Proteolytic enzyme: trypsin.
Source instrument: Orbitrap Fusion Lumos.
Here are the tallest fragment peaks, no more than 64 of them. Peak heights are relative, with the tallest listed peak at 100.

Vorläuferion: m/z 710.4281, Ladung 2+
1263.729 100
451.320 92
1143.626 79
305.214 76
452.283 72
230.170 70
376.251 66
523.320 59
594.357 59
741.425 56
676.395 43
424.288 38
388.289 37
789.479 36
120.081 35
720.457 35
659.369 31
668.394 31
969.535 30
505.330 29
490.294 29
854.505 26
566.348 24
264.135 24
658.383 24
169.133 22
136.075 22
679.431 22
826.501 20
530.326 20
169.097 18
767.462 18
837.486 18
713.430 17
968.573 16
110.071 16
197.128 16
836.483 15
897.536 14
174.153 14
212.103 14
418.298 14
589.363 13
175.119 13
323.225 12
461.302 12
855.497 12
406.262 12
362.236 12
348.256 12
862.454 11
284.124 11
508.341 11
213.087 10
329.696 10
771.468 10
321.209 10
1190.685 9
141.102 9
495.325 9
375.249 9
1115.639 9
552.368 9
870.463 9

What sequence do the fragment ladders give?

A precursor at m/z 710.4281 with charge 2+ means a neutral mass of 1418.842 Da.

y series, C-terminal residue first, counted from water plus a proton (19.018):
y1 451.320: +432.302 = K(+304.21)
y2 566.348: +115.028 = D
y3 679.431: +113.083 = L/I
y4 826.501: +147.070 = F
y5 897.536: +71.035 = A
y6 968.573: +71.037 = A
Beyond the last y ion, up to the whole peptide (MH+): 451.28 = F with the terminal +304.21

b ions: N-terminus first, starting mass one proton (1.007):
b1 452.283: +451.276 = F with the terminal +304.21
b2 523.320: +71.037 = A
b3 594.357: +71.037 = A
b4 741.425: +147.068 = F
b5 854.505: +113.080 = L/I
b6 969.535: +115.030 = D
Delta (MH+ - H2O - last b): 432.30 = K(+304.21)

The peptide assignment is [TMTpro]-FAAFIDK[TMTpro], for which the calculated mass is 1418.842 Da. The steps do not tell L from I, so the letters chosen there are not shown by the ladders.

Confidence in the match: high, 99%
Fragment assignments: 120.081 Imm-F; 305.214 cleaved tag; 424.288 a1; 451.320 y1; 452.283 b1; 495.325 a2; 523.320 b2; 566.348 y2; 594.357 b3; 679.431 y3; 713.430 a4; 741.425 b4; 826.501 y4; 854.505 b5; 897.536 y5; 968.573 y6; 969.535 b6
Probably mixed in: [TMTpro]-APGEQTVPALNLQNAFR/3 at m/z 710.73, with 175.119 y1; 530.326 b3; 659.369 b4; 862.454 y7; 1143.626 y10